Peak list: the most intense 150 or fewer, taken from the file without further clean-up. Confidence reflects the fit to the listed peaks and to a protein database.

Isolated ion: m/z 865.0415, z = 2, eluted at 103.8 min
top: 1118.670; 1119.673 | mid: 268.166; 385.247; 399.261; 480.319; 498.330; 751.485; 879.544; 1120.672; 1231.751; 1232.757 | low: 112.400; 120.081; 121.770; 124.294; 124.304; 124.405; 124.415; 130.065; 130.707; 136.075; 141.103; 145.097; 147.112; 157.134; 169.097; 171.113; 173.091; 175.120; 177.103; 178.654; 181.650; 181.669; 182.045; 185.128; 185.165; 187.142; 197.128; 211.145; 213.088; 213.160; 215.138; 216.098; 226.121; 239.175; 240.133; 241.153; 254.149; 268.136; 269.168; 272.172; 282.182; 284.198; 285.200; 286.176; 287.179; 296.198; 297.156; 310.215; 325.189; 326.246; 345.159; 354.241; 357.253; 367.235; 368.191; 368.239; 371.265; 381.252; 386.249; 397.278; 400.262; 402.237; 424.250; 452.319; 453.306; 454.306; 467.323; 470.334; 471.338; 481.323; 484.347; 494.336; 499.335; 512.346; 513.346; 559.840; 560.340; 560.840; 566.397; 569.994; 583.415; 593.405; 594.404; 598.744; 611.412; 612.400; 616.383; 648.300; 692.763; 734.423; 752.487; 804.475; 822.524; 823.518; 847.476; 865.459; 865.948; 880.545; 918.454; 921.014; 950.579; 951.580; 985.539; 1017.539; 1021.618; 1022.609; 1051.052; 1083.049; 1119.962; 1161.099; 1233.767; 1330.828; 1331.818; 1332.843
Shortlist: {"LTALVLPAAGAPAVVLPR": "99%"}
Modifications: none; Elemental formula: C81H141N21O20; Calculated mass: 1728.0662 Da; Explained intensity: 81%; Backbone bonds with an ion: 12 of 17; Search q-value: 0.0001; From protein: Probable dipeptidase PepE (pepE, P9WHS7); Protein positions: 52-69; Taxon: Mycobacterium tuberculosis
Identified fragments: y12 1118.670, y12 isotope 1119.673, y13 1231.751, y13 isotope 1232.757, y12 2nd isotope 1120.672, b5 498.330, int(TALV) 385.247, b3-H2O 268.166, y9 879.544, b4 399.261, b5-H2O 480.319, y7 751.485, int(PAVV) 367.235, b3 286.176, y9 isotope 880.545, a5 470.334, y13 2nd isotope 1233.767, y10 950.579, y14 1330.828, a4 371.265, y11 1021.618, b5 isotope 499.335, int(ALV) 284.198, y12++ 559.840, b4 isotope 400.262, y7 isotope 752.487, y10 isotope 951.580, b4-H2O 381.252, b2-H2O 197.128, b6 611.412, b6-H2O 593.405, b5-H2O isotope 481.323, int(LV) 213.160, int(AL) 185.128, y12++ isotope 560.340, int(LV-CO) 185.165, y2 272.172, int(PAAGA) 368.191, y13++ 616.383, int(TALV) isotope 386.249, y8 822.524, b3-H2O isotope 269.168, y1 175.120, int(PA) 169.097, int(PAA) 240.133, int(PAVV) isotope 368.239, b6-H2O isotope 594.404, a6 583.415, int(VLP) 310.215, int(LVL) 326.246, int(PAAG) 297.156, a5 isotope 471.338, y12++ 2nd isotope 560.840, int(ALV) isotope 285.200, int(GAP) 226.121, b2 215.138, int(LPA) 282.182, int(AV) 171.113, b3 isotope 287.179, a2 187.142, int(TA) 173.091, int(PA-CO) 141.103, int(LP) 211.145, int(AL-CO) 157.134, int(TA-CO) 145.097

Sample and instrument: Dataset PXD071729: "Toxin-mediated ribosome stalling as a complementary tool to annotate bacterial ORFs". Source organism: Mycobacterium tuberculosis H37Rv. Cleavage enzyme: trypsin. MS instrument: Orbitrap Eclipse.